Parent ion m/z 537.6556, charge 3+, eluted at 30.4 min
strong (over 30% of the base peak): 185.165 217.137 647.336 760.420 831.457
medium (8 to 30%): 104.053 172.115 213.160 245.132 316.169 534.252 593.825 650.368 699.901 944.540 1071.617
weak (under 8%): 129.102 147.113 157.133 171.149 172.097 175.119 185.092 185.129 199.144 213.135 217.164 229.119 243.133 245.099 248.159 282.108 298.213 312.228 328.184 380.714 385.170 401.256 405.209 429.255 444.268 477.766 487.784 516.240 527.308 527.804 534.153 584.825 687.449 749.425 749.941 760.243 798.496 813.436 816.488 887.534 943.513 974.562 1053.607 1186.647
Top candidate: LVVLDPSAEGLRLTK
Confidence: 0.99
Molecular formula: C72H127N19O22
Calculated mass: 1609.9403 Da
Matched intensity: 30%
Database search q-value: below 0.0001
Organism: Akkermansia muciniphila
Neutral mass: 1609.945 Da
Order taken from the database: L1-V2, G10-L13
Fragment ions: [(147.113, "y1"), (248.159, "y2"), (687.449, "y6"), (816.488, "y7"), (887.534, "y8"), (444.268, "y8 2+"), (974.562, "y9"), (487.784, "y9 2+"), (1071.617, "y10"), (1186.647, "y11"), (593.825, "y11 2+"), (650.368, "y12 2+"), (699.901, "y13 2+"), (213.160, "b2"), (312.228, "b3"), (129.102, "y1-H2O"), (1053.607, "y10-H2O"), (527.308, "y10-H2O 2+"), (527.804, "y10-NH3 2+"), (584.825, "y11-H2O 2+"), (185.165, "a2"), (328.184, "int VLD"), (385.170, "int PSAE")]
Looks chimeric with: MLALLETER/2 at m/z 538.29, with y1 175.119, b2 245.132, b3 316.169, y3 405.209, b4 429.255, y4 534.252, y5 647.336, y6 760.420, y7 831.457, y8 944.540

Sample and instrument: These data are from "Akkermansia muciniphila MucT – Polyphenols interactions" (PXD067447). The sample was prepared from Akkermansia muciniphila ATCC BAA-835. The sample: strain: MucT (ATCC BAA-835); material: cells; medium: basal medium; treatment: vehicle control; time: 12 h. The digesting enzyme was trypsin. Mass spectrometer Orbitrap Exploris 480, fragmentation HCD.